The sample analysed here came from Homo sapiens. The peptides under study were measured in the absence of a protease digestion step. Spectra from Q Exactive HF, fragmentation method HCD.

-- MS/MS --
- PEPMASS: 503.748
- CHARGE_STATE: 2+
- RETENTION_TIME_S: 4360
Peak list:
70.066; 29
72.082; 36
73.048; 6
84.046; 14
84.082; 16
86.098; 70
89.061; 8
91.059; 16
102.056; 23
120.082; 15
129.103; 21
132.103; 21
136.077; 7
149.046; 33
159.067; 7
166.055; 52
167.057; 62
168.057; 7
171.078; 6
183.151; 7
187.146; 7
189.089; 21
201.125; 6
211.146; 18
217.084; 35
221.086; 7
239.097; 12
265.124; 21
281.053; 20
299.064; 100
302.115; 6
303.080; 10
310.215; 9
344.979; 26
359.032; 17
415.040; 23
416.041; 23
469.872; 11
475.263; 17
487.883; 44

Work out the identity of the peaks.
70.066 -> imm P, 72.082 -> imm V, 84.046 -> imm E-H2O, 86.098 -> imm L/I, 102.056 -> imm E, 166.055 -> y1, 189.089 -> a2, 201.125 -> y2-CH4SO, 217.084 -> b2, 265.124 -> y2, 310.215 -> int VPL, 475.263 -> y4

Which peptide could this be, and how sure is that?
SETDVPLVM[Oxidation], probability 99%

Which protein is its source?
Centrosomal protein of 295 kDa (CEP295, Q9C0D2), residues 368 to 376.

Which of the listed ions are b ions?
b2.

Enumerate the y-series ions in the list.
y1, y2 and y4.